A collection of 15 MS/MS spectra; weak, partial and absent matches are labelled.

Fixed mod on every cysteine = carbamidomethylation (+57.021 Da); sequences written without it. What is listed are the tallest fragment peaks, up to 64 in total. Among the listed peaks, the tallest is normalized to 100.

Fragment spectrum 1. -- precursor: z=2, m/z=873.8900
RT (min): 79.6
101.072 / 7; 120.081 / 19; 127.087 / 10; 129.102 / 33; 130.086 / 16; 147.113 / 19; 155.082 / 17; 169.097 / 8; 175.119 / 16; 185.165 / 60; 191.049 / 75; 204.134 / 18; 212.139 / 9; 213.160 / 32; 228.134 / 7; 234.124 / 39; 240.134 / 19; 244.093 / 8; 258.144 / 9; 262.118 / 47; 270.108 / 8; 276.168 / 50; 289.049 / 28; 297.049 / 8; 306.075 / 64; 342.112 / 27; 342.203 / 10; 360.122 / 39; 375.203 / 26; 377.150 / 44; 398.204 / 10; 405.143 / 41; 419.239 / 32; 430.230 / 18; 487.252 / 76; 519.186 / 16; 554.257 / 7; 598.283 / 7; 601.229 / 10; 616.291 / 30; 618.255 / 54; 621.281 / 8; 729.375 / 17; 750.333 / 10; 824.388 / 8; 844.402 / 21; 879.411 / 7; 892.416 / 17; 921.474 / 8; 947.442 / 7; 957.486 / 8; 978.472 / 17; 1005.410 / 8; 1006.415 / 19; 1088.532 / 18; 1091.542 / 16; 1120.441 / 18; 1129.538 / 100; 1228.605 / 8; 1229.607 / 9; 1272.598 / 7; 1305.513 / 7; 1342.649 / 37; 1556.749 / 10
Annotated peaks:
147.113	y_1
204.134	y_2
430.230	y_4
487.252	y_5
616.291	y_6
729.375	y_7
844.402	y_8
957.486	y_9
1129.538	y_11
1228.605	y_12
1342.649	y_13
1556.749	y_15
191.049	b_1
306.075	b_2
405.143	b_3
519.186	b_4
618.255	b_5
129.102	y_1-H2O
130.086	y_1-NH3
598.283	y_6-H2O
554.257	b_5-CH4SO
601.229	b_5-NH3
377.150	a_3
127.087	int GP-CO
155.082	int GP
342.203	int IDI
1229.607	y_12 13C
Proposed sequence: [+43.0058]-M[+15.9949]DVNVGDIDIEGPEGK
How sure: highly likely, 90%
Calculated monoisotopic mass: 1745.7778 Da
Matched intensity: 53%
Measured neutral mass: 1745.765 Da
Residues the ladder does not order: G6-D7, P13-E14

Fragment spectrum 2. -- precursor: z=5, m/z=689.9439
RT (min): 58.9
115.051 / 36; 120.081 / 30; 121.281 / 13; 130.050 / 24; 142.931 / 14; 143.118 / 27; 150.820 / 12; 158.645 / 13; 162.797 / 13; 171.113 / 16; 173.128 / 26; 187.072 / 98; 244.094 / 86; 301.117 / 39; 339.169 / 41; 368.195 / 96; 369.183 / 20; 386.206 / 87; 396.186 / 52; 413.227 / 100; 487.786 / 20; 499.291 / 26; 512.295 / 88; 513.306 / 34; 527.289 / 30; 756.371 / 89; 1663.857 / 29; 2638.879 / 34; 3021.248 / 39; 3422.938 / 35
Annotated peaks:
413.227	y_3
512.295	y_4
756.371	y_6
1663.857	y_14
115.051	b_2
244.094	b_3
301.117	b_4
527.289	b_6
396.186	b_5-H2O
499.291	a_6
143.118	int GL-CO
171.113	int GL
187.072	int GE
120.081	Imm-F
Proposed sequence: GGEGLLSSQHQWQFNLLTHVESLQDEVTHR
How sure: highly likely, 90%
Calculated monoisotopic mass: 3444.6811 Da
Matched intensity: 59%
Measured neutral mass: 3444.683 Da
Residues the ladder does not order: S7-L16, L17-Q24, D25-E26, T28-R30

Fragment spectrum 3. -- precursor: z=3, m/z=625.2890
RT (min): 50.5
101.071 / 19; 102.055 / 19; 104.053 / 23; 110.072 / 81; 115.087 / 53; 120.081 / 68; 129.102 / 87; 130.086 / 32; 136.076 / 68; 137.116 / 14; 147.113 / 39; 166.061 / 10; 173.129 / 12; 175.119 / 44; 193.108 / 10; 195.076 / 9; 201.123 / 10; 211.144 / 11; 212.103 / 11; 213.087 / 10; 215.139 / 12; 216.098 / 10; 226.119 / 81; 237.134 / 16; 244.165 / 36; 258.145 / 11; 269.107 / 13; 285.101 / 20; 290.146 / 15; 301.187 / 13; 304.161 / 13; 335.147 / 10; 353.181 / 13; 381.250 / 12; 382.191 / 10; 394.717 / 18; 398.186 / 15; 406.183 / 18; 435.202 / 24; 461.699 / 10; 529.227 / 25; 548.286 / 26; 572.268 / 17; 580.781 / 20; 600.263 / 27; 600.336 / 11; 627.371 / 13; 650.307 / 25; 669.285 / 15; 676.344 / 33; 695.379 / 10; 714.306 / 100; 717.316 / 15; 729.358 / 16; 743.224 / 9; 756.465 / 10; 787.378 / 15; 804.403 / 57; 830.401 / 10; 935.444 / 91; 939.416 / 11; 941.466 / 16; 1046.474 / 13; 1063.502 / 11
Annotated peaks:
175.119	y_1
304.161	y_2
435.202	y_3
548.286	y_4
676.344	y_5
804.403	y_6
935.444	y_7
1063.502	y_8
580.781	y_9(2+)
285.101	b_2
398.186	b_3
529.227	b_4
600.263	b_5
714.306	b_6
406.183	b_7(2+)
939.416	b_8
787.378	y_6-NH3
1046.474	y_8-NH3
572.268	y_9-NH3(2+)
650.307	b_6-CH4SO
461.699	b_8-NH3(2+)
212.103	int NP
226.119	int PQ
101.071	Imm-Q
102.055	Imm-E
104.053	Imm-M
110.072	Imm-H
Proposed sequence: HM[+15.9949]IMANPQMQQLMER
How sure: about even, 50%
Other candidates: HMIM[+15.9949]ANPQMQQLMER (about even, 45%)
Positional isomers that this scan does not fully resolve.
Measured neutral mass: 1872.845 Da

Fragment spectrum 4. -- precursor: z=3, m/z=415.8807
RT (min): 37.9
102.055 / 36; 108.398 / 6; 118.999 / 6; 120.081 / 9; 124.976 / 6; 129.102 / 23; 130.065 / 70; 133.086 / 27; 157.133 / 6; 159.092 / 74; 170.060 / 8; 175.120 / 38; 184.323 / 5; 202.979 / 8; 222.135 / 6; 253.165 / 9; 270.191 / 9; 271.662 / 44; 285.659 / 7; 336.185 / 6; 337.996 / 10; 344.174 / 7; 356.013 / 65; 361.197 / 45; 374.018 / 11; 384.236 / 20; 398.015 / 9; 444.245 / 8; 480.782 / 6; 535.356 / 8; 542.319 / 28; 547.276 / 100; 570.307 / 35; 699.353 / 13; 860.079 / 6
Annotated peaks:
175.120	y_1
361.197	y_2
547.276	y_3
270.191	b_2
384.236	b_3
570.307	b_4
285.659	b_4(2+)
699.353	b_5
344.174	y_2-NH3
253.165	b_2-NH3
542.319	a_4
159.092	Imm-W
Proposed sequence: LRNWQ[+0.9840]WWR
How sure: almost certain, 99%
Calculated monoisotopic mass: 1244.6203 Da
Matched intensity: 50%
Measured neutral mass: 1244.620 Da
Residues the ladder does not order: L1-R2

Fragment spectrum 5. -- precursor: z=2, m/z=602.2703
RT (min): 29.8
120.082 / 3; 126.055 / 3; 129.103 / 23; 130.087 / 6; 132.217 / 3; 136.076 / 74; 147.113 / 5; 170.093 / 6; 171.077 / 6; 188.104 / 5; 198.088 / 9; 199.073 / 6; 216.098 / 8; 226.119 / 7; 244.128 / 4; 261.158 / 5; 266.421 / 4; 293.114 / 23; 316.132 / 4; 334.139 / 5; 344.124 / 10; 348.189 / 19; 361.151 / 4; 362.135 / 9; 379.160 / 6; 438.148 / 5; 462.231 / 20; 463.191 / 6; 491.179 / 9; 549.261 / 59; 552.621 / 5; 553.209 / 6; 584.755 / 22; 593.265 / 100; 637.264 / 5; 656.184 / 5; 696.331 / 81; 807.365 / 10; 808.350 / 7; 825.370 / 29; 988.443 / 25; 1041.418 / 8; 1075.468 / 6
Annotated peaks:
147.113	y_1
261.158	y_2
348.189	y_3
462.231	y_4
549.261	y_5
696.331	y_6
825.370	y_7
988.443	y_8
1075.468	y_9
216.098	b_2
379.160	b_3
129.103	y_1-H2O
130.087	y_1-NH3
244.128	y_2-NH3
807.365	y_7-H2O
808.350	y_7-NH3
198.088	b_2-H2O
199.073	b_2-NH3
361.151	b_3-H2O
362.135	b_3-NH3
491.179	b_4-NH3
637.264	b_5-H2O
188.104	a_2
593.265	parent-H2O(2+)
293.114	int YE
120.082	Imm-F
136.076	Imm-Y
Proposed sequence: QSYEFSNSNK
How sure: almost certain, 99%
Calculated monoisotopic mass: 1202.5204 Da
Matched intensity: 84%
Measured neutral mass: 1202.526 Da
Residues the ladder does not order: none

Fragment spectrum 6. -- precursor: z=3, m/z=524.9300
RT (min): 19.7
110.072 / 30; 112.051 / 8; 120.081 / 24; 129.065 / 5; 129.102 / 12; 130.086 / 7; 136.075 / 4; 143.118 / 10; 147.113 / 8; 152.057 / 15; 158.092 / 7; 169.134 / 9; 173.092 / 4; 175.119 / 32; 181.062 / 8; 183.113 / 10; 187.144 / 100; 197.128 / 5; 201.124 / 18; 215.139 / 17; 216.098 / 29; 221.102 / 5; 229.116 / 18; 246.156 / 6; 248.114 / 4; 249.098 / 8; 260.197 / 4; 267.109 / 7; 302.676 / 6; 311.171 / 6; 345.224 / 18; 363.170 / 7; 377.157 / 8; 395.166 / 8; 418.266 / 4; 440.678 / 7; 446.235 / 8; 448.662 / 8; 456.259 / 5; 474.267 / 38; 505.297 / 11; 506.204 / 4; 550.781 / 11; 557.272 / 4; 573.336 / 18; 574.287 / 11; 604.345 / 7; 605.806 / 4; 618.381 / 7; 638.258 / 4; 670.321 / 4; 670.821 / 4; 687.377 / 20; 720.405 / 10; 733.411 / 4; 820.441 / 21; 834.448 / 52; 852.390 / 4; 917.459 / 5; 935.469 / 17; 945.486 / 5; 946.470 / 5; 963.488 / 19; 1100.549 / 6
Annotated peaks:
175.119	y_1
246.156	y_2
345.224	y_3
474.267	y_4
573.336	y_5
720.405	y_6
834.448	y_7
963.488	y_8
1100.549	y_9
550.781	y_9(2+)
215.139	b_2
852.390	b_7
158.092	y_1-NH3
456.259	y_4-H2O
945.486	y_8-H2O
946.470	y_8-NH3
605.806	y_10-H2O(2+)
670.321	y_11-H2O(2+)
670.821	y_11-NH3(2+)
197.128	b_2-H2O
187.144	a_2
201.124	int VE-CO
229.116	int VE
249.098	int HE-H2O
267.109	int HE
377.157	int EQH-H2O
395.166	int EQH
110.072	Imm-H
120.081	Imm-F
Proposed sequence: TLEQHENFVEVAR isolated at M+1
How sure: highly likely, 90%
Calculated monoisotopic mass: 1570.7740 Da
Matched intensity: 62%
Measured neutral mass: 1571.768 Da (M+1 peak)
Residues the ladder does not order: T1-L2, E3-Q4

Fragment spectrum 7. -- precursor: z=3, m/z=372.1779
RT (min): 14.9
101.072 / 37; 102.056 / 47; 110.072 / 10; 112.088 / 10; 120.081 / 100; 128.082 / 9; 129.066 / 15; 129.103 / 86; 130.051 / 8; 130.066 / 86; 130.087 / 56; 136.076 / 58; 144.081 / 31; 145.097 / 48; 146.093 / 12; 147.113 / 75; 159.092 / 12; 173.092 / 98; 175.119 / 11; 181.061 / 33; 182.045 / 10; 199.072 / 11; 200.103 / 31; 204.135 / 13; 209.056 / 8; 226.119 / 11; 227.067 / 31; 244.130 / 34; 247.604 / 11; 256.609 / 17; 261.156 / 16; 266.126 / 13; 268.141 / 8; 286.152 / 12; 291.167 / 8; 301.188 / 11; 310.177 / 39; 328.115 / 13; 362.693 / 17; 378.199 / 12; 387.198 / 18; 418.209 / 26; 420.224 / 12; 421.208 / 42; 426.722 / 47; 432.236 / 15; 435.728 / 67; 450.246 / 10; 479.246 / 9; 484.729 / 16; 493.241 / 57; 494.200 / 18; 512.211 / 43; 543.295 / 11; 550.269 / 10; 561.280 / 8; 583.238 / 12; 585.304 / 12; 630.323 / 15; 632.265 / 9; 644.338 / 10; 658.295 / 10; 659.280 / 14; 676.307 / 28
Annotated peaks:
147.113	y_1
310.177	y_2
585.304	y_4
435.728	y_6(2+)
493.241	y_7(2+)
129.103	y_1-H2O
130.087	y_1-NH3
420.224	y_3-H2O
421.208	y_3-NH3
362.693	y_5-NH3(2+)
426.722	y_6-H2O(2+)
484.729	y_7-NH3(2+)
227.067	b_2-H2O
512.211	b_4-H2O
256.609	b_4-H2O(2+)
659.280	b_5-H2O
102.056	a_1
268.141	int ER-H2O
286.152	int ER
432.236	int RFQ
561.280	int ERFQ
101.072	Imm-Q
112.088	Imm-R-NH3
120.081	Imm-F
136.076	Imm-Y
Proposed sequence: EN[+0.9840]ERFQYK
How sure: almost certain, 99%
Calculated monoisotopic mass: 1113.5091 Da
Matched intensity: 55%
Measured neutral mass: 1113.512 Da
Residues the ladder does not order: E3-R4, F5-Q6

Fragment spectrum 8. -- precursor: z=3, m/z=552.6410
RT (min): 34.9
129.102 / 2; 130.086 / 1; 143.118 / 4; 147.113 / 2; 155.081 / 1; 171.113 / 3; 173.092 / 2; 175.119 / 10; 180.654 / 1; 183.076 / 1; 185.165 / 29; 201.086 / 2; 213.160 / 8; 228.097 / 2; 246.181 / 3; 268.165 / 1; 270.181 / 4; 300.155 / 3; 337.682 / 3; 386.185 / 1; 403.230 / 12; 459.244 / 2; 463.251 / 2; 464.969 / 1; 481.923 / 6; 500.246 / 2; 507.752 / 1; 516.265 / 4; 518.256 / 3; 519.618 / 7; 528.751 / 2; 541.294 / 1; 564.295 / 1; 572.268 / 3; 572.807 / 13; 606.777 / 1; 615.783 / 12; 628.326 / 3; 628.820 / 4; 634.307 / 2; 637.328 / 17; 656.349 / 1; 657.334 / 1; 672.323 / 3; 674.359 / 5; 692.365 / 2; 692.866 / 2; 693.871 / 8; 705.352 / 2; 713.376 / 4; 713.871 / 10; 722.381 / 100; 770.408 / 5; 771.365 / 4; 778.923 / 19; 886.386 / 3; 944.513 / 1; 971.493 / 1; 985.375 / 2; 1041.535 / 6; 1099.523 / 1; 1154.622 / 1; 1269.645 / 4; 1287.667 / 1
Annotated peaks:
175.119	y_1
403.230	y_3
518.256	y_4
674.359	y_5
337.682	y_5(2+)
459.244	y_7(2+)
516.265	y_8(2+)
572.807	y_9(2+)
637.328	y_10(2+)
693.871	y_11(2+)
722.381	y_12(2+)
481.923	y_12(3+)
778.923	y_13(2+)
519.618	y_13(3+)
213.160	b_2
270.181	b_3
500.246	y_4-H2O
656.349	y_5-H2O
657.334	y_5-NH3
507.752	y_8-NH3(2+)
564.295	y_9-NH3(2+)
628.326	y_10-H2O(2+)
628.820	y_10-NH3(2+)
713.376	y_12-H2O(2+)
713.871	y_12-NH3(2+)
770.408	y_13-NH3(2+)
185.165	a_2
143.118	int LG-CO
171.113	int LG
300.155	int GLE
Proposed sequence: VLGLELNKDRDVER
How sure: almost certain, 99%
Calculated monoisotopic mass: 1654.9002 Da
Matched intensity: 79%
Measured neutral mass: 1654.901 Da
Residues the ladder does not order: K8-D9, V12-E13

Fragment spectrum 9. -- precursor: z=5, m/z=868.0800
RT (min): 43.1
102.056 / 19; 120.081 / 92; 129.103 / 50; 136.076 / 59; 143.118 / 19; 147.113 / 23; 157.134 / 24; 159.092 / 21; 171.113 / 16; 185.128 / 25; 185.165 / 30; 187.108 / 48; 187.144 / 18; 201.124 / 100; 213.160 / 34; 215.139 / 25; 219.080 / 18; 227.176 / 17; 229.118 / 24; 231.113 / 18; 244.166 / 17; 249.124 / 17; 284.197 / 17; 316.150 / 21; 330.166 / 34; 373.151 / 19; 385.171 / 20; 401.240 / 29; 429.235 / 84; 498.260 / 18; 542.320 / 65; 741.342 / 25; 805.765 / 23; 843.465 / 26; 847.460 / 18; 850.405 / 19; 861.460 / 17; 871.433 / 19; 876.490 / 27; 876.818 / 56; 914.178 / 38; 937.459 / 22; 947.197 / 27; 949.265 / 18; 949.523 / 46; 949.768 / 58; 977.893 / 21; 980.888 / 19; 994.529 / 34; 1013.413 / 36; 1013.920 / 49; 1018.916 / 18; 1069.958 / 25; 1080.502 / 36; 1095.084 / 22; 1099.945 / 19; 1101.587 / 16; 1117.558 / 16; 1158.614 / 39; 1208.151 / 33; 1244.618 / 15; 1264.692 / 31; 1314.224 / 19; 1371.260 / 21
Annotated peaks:
850.405	y_7
994.529	y_16(2+)
1101.587	y_18(2+)
1158.614	y_19(2+)
1208.151	y_20(2+)
805.765	y_20(3+)
1264.692	y_21(2+)
843.465	y_21(3+)
1314.224	y_22(2+)
876.490	y_22(3+)
914.178	y_23(3+)
947.197	y_24(3+)
980.888	y_25(3+)
215.139	b_2
330.166	b_3
429.235	b_4
542.320	b_5
187.144	a_2
401.240	a_4
316.150	int TDV
385.171	int PSEA
498.260	int PSEAI
102.056	Imm-E
120.081	Imm-F
136.076	Imm-Y
159.092	Imm-W
876.818	y_22(3+) 13C
Proposed sequence: ITDVIPSEAINELTVLVLVNTIYFKGLWKSKFSPENTR isolated at M+1
How sure: highly likely, 85%
Other candidates: ITDVIPSEAIN[+0.9840]ELTVLVLVNTIYFKGLWKSKFSPENTR (less likely, 5%)
Either deamidation, or the instrument picked a heavier isotope.
Calculated monoisotopic mass: 4334.3566 Da
Matched intensity: 47%
Measured neutral mass: 4335.364 Da (M+1 peak)
Residues the ladder does not order: I1-T2, P6-L13, T21-I22, Y23-K31, F32-R38

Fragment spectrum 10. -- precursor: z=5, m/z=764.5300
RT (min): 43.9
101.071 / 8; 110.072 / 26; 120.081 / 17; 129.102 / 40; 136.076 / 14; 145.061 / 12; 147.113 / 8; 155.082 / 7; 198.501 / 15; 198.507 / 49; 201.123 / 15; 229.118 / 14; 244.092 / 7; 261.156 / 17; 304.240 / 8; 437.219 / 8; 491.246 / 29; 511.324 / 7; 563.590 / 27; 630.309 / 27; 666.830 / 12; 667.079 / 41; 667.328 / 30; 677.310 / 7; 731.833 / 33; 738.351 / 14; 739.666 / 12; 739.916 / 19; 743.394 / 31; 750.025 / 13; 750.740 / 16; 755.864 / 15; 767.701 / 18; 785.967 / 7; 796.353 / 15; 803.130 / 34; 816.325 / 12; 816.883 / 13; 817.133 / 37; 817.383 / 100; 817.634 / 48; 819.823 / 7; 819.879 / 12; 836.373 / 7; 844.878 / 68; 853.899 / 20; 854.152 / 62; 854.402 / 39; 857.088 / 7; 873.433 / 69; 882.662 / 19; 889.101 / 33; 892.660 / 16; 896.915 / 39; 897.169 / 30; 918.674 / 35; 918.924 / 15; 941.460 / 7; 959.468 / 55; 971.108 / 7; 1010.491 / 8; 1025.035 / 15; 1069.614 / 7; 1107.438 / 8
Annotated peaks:
147.113	y_1
261.156	y_2
491.246	y_4
677.310	y_6
873.433	y_8
437.219	y_8(2+)
1010.491	y_9
731.833	y_13(2+)
796.353	y_14(2+)
844.878	y_15(2+)
563.590	y_15(3+)
129.102	y_1-H2O
836.373	y_15-NH3(2+)
101.071	Imm-Q
110.072	Imm-H
136.076	Imm-Y
Proposed sequence: [+43.0058]-QISYNYSDLDQSNVTEETPEGEEHHPVADTENK
How sure: highly likely, 90%
Calculated monoisotopic mass: 3817.6463 Da
Matched intensity: 26%
Measured neutral mass: 3817.614 Da
Residues the ladder does not order: Q1-T18, G21-H24, P26-V27, A28-D29, T30-E31

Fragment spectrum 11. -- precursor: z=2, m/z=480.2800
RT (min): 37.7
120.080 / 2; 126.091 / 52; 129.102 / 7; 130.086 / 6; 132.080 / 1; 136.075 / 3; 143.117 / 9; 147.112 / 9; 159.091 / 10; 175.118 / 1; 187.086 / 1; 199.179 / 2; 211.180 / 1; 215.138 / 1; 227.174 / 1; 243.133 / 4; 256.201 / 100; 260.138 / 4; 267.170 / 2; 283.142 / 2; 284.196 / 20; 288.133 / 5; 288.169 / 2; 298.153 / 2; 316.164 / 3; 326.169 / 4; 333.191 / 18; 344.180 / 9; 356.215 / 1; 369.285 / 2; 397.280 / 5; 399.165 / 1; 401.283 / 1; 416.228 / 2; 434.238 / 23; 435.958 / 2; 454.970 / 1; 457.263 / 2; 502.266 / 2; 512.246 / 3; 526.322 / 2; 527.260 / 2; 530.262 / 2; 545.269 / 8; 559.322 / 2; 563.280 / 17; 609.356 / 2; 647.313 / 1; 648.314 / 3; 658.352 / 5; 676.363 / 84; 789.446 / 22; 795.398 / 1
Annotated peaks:
147.112	y_1
333.191	y_2
434.238	y_3
563.280	y_4
676.363	y_5
789.446	y_6
284.196	b_2
397.280	b_3
526.322	b_4
129.102	y_1-H2O
130.086	y_1-NH3
316.164	y_2-NH3
416.228	y_3-H2O
545.269	y_4-H2O
658.352	y_5-H2O
267.170	b_2-NH3
609.356	b_5-H2O
143.117	a_1
256.201	a_2
369.285	a_3
199.179	int II-CO
215.138	int IE-CO
227.174	int II
243.133	int IE
260.138	int TW-CO
288.133	int TW
326.169	int IET-H2O
344.180	int IET
356.215	int IIE
457.263	int IIET
530.262	int IETW
159.091	Imm-W
Proposed sequence: [+42.0106]-KIIETWK
How sure: highly likely, 95%
Calculated monoisotopic mass: 958.5488 Da
Matched intensity: 81%
Measured neutral mass: 958.545 Da
Residues the ladder does not order: none

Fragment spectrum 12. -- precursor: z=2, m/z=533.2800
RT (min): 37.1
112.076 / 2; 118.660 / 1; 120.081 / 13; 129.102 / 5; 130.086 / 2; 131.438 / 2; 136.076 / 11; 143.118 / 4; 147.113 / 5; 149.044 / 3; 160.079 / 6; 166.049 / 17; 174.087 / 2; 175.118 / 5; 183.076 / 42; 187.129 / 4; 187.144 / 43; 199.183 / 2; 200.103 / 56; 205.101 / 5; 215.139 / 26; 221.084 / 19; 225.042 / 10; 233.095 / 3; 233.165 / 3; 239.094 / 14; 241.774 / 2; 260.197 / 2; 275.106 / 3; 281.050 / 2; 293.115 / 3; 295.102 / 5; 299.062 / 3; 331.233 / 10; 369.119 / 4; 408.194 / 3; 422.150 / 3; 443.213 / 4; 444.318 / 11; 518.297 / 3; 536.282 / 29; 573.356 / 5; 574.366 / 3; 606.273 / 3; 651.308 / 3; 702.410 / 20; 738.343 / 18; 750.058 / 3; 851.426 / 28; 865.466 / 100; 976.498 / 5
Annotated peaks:
147.113	y_1
260.197	y_2
331.233	y_3
444.318	y_4
573.356	y_5
865.466	y_7
200.103	b_2
129.102	y_1-H2O
130.086	y_1-NH3
976.498	y_8-NH3
183.076	b_2-NH3
293.115	int YE
443.213	int EEIA
136.076	Imm-Y
Proposed sequence: AQYEEIALK isolated at M+1
How sure: highly likely, 90%
Calculated monoisotopic mass: 1063.5550 Da
Matched intensity: 45%
Measured neutral mass: 1064.545 Da (M+1 peak)
Residues the ladder does not order: A1-Q2, Y3-E4

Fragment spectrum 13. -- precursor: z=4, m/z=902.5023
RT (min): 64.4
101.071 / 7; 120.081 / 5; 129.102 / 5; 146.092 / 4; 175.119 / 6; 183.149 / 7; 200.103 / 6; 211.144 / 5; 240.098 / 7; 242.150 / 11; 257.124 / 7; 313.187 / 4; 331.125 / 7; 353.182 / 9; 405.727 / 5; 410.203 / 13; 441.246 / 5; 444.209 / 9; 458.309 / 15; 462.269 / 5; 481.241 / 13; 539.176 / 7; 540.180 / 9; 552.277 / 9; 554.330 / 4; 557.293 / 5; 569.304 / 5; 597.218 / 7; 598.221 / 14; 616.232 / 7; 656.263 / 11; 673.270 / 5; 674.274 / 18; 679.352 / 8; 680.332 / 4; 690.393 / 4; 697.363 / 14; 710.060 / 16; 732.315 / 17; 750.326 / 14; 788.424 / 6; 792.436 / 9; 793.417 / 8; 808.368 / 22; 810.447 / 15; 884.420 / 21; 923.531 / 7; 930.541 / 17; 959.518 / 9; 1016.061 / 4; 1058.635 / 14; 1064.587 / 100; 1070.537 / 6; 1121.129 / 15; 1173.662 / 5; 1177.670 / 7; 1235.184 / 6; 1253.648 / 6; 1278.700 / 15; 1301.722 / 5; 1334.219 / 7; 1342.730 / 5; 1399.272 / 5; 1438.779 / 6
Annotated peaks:
175.119	y_1
458.309	y_4
930.541	y_8
1058.635	y_9
1173.662	y_10
1301.722	y_11
1438.779	y_12
788.424	y_13(2+)
959.518	y_16(2+)
1016.061	y_17(2+)
1064.587	y_18(2+)
710.060	y_18(3+)
1121.129	y_19(2+)
1177.670	y_20(2+)
1235.184	y_21(2+)
1278.700	y_22(2+)
1342.730	y_23(2+)
1399.272	y_24(2+)
257.124	b_2
569.304	b_6
697.363	b_7
810.447	b_8
923.531	b_9
1253.648	b_12
1334.219	y_23-NH3(2+)
240.098	b_2-NH3
353.182	b_3-NH3
410.203	b_4-NH3
481.241	b_5-NH3
552.277	b_6-NH3
679.352	b_7-H2O
680.332	b_7-NH3
792.436	b_8-H2O
793.417	b_8-NH3
101.071	a_1
183.149	int LP-CO
200.103	int AQ
211.144	int LP
242.150	int QL
313.187	int AQI
331.125	int QSD
444.209	int LQSD
690.393	int PILTQH
120.081	Imm-F
Proposed sequence: QQLGAAQILQSDLLPILTQHHQDKPLFDAVIR
How sure: almost certain, 99%
Calculated monoisotopic mass: 3605.9682 Da
Matched intensity: 71%
Measured neutral mass: 3605.980 Da
Residues the ladder does not order: L3-A6, L17-Q19, P25-D28, A29-I31

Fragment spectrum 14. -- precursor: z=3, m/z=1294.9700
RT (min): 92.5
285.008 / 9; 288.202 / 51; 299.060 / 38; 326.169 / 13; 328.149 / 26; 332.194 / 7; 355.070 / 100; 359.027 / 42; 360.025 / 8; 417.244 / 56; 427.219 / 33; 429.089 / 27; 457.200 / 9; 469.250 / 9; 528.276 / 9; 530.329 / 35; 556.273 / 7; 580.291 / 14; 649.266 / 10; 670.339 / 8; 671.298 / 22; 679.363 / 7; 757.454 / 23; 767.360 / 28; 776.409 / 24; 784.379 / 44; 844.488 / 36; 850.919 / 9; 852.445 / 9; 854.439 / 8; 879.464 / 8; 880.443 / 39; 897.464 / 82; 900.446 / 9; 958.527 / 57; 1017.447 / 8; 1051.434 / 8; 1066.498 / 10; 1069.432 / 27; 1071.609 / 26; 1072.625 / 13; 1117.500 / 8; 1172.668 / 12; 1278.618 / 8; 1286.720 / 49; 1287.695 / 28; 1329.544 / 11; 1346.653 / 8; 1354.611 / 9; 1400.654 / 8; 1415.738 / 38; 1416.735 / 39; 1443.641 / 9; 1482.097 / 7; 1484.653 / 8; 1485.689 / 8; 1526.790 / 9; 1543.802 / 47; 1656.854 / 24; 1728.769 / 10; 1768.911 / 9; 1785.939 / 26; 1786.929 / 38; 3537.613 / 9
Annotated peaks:
288.202	y_2
417.244	y_3
530.329	y_4
757.454	y_6
844.488	y_7
958.527	y_8
1071.609	y_9
1172.668	y_10
1415.738	y_12
1543.802	y_13
1785.939	y_15
670.339	b_6
784.379	b_7
897.464	b_8
1526.790	y_13-NH3
1768.911	y_15-NH3
767.360	b_7-NH3
879.464	b_8-H2O
880.443	b_8-NH3
457.200	int NDNI
1416.735	y_12 13C
1786.929	y_15 13C
Proposed sequence: ILDVNDNIPYMEQ[+0.9840]SSYTIEIQENTLNSNLLEIR
How sure: more likely than not, 75%
Other candidates: ILDVNDNIPYMEQSSYTIEIQENTLNSNLLEIR isolated at M+1 (less likely, 10%)
Measured neutral mass: 3881.888 Da

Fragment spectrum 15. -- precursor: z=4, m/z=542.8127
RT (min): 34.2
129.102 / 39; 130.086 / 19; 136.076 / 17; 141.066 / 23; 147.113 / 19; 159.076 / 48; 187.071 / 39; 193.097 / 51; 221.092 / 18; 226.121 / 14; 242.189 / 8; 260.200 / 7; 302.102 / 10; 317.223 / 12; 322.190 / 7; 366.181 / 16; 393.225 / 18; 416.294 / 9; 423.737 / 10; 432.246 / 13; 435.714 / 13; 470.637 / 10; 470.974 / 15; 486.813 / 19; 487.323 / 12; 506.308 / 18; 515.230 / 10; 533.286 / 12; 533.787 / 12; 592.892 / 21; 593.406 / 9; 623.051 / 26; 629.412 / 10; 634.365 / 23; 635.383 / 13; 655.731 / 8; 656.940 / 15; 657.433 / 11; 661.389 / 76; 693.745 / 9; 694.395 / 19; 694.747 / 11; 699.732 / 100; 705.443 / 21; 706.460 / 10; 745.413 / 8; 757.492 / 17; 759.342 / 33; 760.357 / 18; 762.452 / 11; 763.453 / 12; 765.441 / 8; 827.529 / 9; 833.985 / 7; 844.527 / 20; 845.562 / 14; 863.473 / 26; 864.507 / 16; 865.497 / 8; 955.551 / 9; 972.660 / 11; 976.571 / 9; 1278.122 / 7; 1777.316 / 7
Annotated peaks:
147.113	y_1
260.200	y_2
317.223	y_3
416.294	y_4
757.492	y_8
844.527	y_9
486.813	y_10(2+)
592.892	y_12(2+)
705.443	y_14(2+)
470.637	y_14(3+)
623.051	y_18(3+)
661.389	y_19(3+)
699.732	y_20(3+)
187.071	b_2
302.102	b_3
515.230	b_5
759.342	b_7
129.102	y_1-H2O
130.086	y_1-NH3
242.189	y_2-H2O
159.076	a_2
226.121	int PQ
470.974	y_14(3+) 13C
Proposed sequence: ADDGRPFPQVIKSKGGVVGIK
How sure: almost certain, 99%
Calculated monoisotopic mass: 2167.2113 Da
Matched intensity: 51%
Measured neutral mass: 2167.222 Da
Residues the ladder does not order: G4-R5, P6-F7, P8-Q9, V10-I11, K14-V17

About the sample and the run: The sample was prepared from Homo sapiens. enzyme=trypsin. Fragmentation by HCD.